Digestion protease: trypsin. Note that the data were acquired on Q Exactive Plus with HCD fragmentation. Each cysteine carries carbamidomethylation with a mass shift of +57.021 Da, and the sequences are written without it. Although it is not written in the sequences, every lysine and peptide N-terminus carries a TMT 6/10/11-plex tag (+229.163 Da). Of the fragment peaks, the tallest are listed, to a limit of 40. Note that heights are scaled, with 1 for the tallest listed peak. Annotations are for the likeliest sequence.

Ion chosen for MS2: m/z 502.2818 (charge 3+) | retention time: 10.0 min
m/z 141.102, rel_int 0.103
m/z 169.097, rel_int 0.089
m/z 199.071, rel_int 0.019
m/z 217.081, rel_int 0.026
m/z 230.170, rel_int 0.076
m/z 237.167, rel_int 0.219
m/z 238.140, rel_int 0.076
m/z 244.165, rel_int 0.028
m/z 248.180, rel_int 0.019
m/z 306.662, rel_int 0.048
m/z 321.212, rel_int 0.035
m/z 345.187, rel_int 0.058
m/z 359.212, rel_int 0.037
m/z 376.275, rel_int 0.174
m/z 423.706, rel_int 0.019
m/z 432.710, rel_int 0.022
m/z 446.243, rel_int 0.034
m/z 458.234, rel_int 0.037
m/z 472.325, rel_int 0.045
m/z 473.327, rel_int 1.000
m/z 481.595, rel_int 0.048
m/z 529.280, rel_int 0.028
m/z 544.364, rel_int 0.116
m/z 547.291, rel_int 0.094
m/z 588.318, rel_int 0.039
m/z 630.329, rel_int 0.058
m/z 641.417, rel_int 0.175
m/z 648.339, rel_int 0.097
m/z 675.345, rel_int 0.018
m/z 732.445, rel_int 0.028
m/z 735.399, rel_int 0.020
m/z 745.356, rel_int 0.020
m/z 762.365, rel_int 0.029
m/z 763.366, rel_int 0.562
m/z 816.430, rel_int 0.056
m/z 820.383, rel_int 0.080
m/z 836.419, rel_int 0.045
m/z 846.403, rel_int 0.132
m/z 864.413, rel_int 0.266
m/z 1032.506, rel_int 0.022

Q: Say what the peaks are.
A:
376.275	y1 +K
473.327	y2 +P
237.167	y2(2+)
544.364	y3 +A
641.417	y4 +P
321.212	y4(2+)
359.212	b1 +E
446.243	b2 +S
547.291	b3 +T
648.339	b4 +T
763.366	b5 +D
864.413	b6 +T
1032.506	b8 +PA
529.280	b3-H2O
630.329	b4-H2O
745.356	b5-H2O
846.403	b6-H2O
836.419	a6
141.102	internal-PA-CO
169.097	internal-PA
199.071	internal-TD-H2O
217.081	internal-TD
230.170	intact tag

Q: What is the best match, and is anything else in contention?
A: ESTTDTPAPK, highly likely, 90%

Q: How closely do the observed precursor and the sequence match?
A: The calculated value is m/z 502.2802, and the resulting error is +3.3 ppm.

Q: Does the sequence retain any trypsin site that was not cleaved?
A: No missed cleavages.